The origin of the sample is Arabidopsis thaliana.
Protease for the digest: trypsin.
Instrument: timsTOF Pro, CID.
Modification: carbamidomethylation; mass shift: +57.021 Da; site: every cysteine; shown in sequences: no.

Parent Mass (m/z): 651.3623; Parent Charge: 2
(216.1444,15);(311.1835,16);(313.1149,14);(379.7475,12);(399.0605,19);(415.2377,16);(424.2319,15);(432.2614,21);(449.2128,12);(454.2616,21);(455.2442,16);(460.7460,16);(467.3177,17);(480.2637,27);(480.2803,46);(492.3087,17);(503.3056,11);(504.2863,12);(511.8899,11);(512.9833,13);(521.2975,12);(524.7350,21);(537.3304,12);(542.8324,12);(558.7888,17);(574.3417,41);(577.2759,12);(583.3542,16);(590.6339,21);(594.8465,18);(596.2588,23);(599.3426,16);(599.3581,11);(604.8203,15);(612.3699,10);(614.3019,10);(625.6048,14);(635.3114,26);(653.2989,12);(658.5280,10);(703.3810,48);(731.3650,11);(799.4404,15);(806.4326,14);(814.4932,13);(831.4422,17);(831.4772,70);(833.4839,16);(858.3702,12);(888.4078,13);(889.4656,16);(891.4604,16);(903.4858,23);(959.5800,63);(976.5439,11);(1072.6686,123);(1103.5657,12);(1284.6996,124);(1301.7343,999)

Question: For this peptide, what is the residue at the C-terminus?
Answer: Arginine (R).

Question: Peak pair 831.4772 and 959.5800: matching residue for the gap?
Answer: gap=128.1028; residue=lysine (K); residue mass=128.0950

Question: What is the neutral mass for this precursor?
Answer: It comes to 1300.710 Da, via (m/z − 1.00728) × 2.

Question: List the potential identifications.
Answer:
1) NDIKKEAAGISR | 99%

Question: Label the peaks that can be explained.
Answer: p at 1301.7343, y10 at 1072.6686, y8 at 831.4772, y9 at 959.5800, y7 at 703.3810, y6 at 574.3417, y4 at 432.2614, y4-17 at 415.2377, b9-18^2 at 455.2442, b7 at 799.4404, b5 at 599.3581

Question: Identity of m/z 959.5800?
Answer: Ion: y9. m/z: 959.5800. Corresponds to the last 9 residues (KKEAAGISR), charge 1+.